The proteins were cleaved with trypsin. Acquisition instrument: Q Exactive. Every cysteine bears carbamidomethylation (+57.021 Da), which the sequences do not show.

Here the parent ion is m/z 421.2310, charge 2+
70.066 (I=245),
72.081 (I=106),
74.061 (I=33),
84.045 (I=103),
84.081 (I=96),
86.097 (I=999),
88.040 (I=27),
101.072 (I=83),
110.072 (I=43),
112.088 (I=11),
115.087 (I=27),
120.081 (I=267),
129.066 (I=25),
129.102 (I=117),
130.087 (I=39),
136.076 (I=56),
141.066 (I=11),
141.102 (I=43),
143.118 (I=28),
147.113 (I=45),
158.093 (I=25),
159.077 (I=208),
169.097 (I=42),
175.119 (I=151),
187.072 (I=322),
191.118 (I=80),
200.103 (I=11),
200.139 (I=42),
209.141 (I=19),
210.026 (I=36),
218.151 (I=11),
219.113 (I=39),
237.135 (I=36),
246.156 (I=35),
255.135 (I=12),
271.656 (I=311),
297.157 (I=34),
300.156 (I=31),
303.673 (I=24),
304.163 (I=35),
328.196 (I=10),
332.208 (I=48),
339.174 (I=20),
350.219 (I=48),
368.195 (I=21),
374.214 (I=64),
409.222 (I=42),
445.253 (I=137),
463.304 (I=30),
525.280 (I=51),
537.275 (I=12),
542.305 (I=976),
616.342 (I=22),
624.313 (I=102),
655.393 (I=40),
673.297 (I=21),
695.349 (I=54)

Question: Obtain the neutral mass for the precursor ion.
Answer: 840.447 Da. Working: subtract the proton mass 1.00728 from the m/z, then multiply by 2.

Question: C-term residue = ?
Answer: Residue: arginine (R).

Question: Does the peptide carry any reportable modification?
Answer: No, there is none to report.

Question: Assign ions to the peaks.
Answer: 175.119 -> y1 +R; 246.156 -> y2 +A; 374.214 -> y3 +Q; 445.253 -> y4 +A; 542.305 -> y5 +P; 271.656 -> y5(2+); 655.393 -> y6 +L; 328.196 -> y6(2+); 187.072 -> b2 +DA; 300.156 -> b3 +L; 158.093 -> y1-NH3; 525.280 -> y5-NH3; 88.040 -> a1; 159.077 -> a2; 141.102 -> internal PA-CO; 169.097 -> internal PA; 200.103 -> internal AQ; 297.157 -> internal PAQ; 368.195 -> internal PAQA; 70.066 -> immonium P; 84.045 -> immonium Q-NH3; 86.097 -> immonium L/I; 101.072 -> immonium Q; 112.088 -> immonium R-NH3

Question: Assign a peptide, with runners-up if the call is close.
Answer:
* DALPAQAR, confident

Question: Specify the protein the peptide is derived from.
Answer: Uncharacterized protein (WJ68_12345, A0ABD4E1U7, Burkholderia ubonensis), residues 49 to 56 (other genes whose proteins hold it: 1).

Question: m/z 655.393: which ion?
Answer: The peak at m/z 655.393 is the ion y6, which here means the last 6 residues (LPAQAR), charge 1+.

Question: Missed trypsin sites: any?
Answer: Missed sites: 0.

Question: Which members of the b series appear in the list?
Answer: b2 and b3.